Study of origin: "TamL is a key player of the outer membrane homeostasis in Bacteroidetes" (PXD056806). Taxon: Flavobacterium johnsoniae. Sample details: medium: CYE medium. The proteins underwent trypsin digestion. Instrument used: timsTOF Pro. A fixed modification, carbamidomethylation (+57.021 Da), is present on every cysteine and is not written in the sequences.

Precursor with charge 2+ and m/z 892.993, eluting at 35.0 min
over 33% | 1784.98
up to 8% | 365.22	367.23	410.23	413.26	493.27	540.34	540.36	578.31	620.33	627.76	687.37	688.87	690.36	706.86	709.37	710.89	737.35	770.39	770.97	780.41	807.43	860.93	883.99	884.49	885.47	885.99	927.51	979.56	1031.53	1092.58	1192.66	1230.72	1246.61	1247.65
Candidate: IIANKPGHFVNTQFAK - fairly high, 90%
Intensity explained: 76% | Bond coverage: 5 of 15 | From protein: Multifunctional fusion protein (fabZ, A0A1M5SPV4) | Location: 283-298 | Taxon: Flavobacterium johnsoniae
Interpreted peaks: {"y3": 365.22, "y4": 493.27, "b5": 540.36, "y12^2": 687.37, "y6-18": 690.36, "b13^2": 710.89, "y7": 807.43, "precursor-18^2": 883.99, "precursor-17^2": 884.49, "precursor": 1784.98}